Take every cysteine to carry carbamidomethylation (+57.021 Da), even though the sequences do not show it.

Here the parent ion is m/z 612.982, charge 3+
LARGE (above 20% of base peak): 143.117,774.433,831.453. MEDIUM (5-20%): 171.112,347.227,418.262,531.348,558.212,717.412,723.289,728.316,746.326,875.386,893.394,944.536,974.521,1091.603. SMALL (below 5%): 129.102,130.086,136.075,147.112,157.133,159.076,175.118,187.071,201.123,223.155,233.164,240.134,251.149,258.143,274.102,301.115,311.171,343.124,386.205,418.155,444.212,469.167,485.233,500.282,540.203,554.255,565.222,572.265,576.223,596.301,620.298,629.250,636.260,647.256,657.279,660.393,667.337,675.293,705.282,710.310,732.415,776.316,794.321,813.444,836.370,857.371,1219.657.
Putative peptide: AVSADSSGAFIGGGELASLK
Estimated confidence: 0.99
PTMs: none; Chemical formula: C79H129N21O29; Monoisotopic mass: 1835.9265 Da; Share of listed intensity explained: 78%; Bond coverage: 15 of 19; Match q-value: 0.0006; Measured neutral mass: 1835.924 Da; Stretches of unproven order: A1-V2, A4-D5, S18-L19
Peak identities:
129.102 → y1-H2O
130.086 → y1-NH3
143.117 → a2
147.112 → y1
159.076 → internal SA
171.112 → b2
187.071 → internal AD
201.123 → y4-NH3^2
240.134 → b3-H2O
258.143 → b3
274.102 → internal SAD
301.115 → internal GGGE
311.171 → b4-H2O
347.227 → y3
418.262 → y4
444.212 → b5
531.348 → y5
657.279 → b8-H2O
660.393 → y6
675.293 → b8
717.412 → y7
728.316 → b9-H2O
746.326 → b9
774.433 → y8
813.444 → y9-H2O
831.453 → y9
875.386 → b10-H2O
893.394 → b10
944.536 → y10
1091.603 → y11
1219.657 → y13

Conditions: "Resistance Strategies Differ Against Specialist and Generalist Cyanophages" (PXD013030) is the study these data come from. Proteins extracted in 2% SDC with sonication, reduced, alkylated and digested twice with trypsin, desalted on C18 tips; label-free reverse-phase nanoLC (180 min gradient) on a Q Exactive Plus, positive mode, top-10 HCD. Sample conditions: organism: Synechococcus; treatment: cyanophage infection. Proteins were subjected to digestion with trypsin. Fragmentation was carried out by HCD.